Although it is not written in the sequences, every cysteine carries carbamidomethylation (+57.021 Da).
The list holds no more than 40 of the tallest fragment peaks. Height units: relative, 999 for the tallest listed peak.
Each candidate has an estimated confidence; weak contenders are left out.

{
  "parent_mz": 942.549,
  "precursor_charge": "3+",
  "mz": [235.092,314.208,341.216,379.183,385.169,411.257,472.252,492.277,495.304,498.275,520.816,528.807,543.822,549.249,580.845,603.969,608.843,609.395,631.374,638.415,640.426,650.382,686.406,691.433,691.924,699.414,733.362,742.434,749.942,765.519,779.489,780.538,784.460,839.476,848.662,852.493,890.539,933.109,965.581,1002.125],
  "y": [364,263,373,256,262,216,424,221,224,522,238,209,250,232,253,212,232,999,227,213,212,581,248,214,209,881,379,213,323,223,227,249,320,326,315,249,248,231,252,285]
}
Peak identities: 235.092 (y2); 314.208 (b3); 411.257 (b4); 549.249 (y5); 609.395 (b6); 733.362 (y7)
Sequence: SIIPVVMAGIIAIYGLVVAVLIANSLTD (low, 60%)

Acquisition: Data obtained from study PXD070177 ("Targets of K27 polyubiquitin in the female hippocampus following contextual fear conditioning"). Sample source (organism): Rattus norvegicus. Experimental condition: strain: Sprague-Dawley; material: dorsal hippocampus CA1; extract: K27 polyubiquitin immunoprecipitation; sex: female. Digestion was done with trypsin. The instrument used was Bruker Daltonics timsTOF series.